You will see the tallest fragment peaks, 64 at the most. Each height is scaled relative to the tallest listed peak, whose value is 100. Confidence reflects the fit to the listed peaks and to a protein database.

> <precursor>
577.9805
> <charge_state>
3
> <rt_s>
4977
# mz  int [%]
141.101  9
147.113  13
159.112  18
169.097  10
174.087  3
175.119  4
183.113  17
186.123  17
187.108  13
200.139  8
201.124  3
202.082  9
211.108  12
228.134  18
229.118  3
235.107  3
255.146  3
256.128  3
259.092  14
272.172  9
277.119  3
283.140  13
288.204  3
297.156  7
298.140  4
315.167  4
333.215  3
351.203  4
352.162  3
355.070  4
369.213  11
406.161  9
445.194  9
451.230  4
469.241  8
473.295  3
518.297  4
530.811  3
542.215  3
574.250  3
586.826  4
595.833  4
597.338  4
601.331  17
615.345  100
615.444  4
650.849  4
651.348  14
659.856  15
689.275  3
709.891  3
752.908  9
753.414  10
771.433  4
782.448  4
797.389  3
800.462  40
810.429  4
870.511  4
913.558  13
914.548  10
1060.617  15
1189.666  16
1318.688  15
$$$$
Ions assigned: y6 = 615.345 | y7 = 800.462 | b2 = 228.134 | int. SV-CO = 159.112 | y10 = 1189.666 | y11 = 1318.688 | y11^2+ = 659.856 | y9 = 1060.617 | int. EE = 259.092 | y11-NH3^2+ = 651.348 | y1 = 147.113 | int. SV = 187.108 | int. PGQ = 283.140 | y8 = 913.558 | b2-NH3 = 211.108 | y13^2+ isotope = 753.414 | int. SV-H2O = 169.097 | y13^2+ = 752.908 | int. NS = 202.082 | int. SVEE = 445.194 | int. EEF = 406.161 | a2 = 200.139 | int. PGQSV = 469.241 | b3-H2O = 297.156 | y10-NH3^2+ = 586.826 | y11-H2O^2+ = 650.849 | y6-H2O = 597.338 | y5 = 518.297 | b3 = 315.167 | y7-H2O = 782.448 | b3-NH3 = 298.140 | int. VE = 229.118 | y3 = 333.215 | y9^2+ = 530.811 | int. VE-CO = 201.124 | int. EF = 277.119 | int. NS-CO = 174.087
Sequence: INSVEEFIK[+57.0215]PGQSVK (strong)
Molecular formula: C77H126N20O25
Mass error: -0.4 ppm
Intensity explained: 74%
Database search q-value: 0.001
Protein's organism: Bdellovibrio bacteriovorus
Precursor neutral mass: 1730.920 Da
Stretches of unproven order: I1-N2, G11-Q12, S13-V14

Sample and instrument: Recorded for this sample: organism: Bdellovibrio bacteriovorus; material: cells; extract: whole cell extract; method: Q Exactive, HCD, 120 min gradient. Cleaved with trypsin. Fragmented using HCD.